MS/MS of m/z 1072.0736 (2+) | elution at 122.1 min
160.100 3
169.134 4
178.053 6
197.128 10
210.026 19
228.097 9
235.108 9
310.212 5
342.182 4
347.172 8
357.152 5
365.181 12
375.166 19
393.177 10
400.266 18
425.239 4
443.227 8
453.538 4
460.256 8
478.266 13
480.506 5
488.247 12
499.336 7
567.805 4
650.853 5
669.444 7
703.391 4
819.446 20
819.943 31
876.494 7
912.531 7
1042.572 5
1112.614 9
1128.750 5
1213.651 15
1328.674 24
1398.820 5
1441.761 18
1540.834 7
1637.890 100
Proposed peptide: GTSFLPVIDTAENEAVVPRK
Estimated probability: 0.99
Could also be: -
Calculated monoisotopic mass: 2142.1321 Da; Precursor error: +0.3 ppm; Intensity explained: 75%; Cleavages seen: 11 of 19; Organism: Trypanosoma cruzi; Neutral mass: 2142.133 Da; Order taken from the database: G1-F4, A11-E12, N13-E14, A15-V16, P18-K20
Identified fragments:
- y3, 400.266
- y4, 499.336
- y6, 669.444
- y8, 912.531
- y10, 1112.614
- y11, 1213.651
- y12, 1328.674
- y13, 1441.761
- y14, 1540.834
- y15, 1637.890
- y15²⁺, 819.446
- b4, 393.177
- b3-H2O, 228.097
- b4-H2O, 375.166
- b5-H2O, 488.247
- a4, 365.181
- internal-PV-CO, 169.134
- internal-PV, 197.128
- internal-SF, 235.108
- internal-LPV, 310.212
- internal-PVID, 425.239
- y15²⁺ M+1, 819.943

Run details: Species listed for the study: Leishmania tarentolae and Trypanosoma cruzi cruzi. Enzymatic digestion was performed using trypsin. Measurements were performed with Q Exactive as the instrument.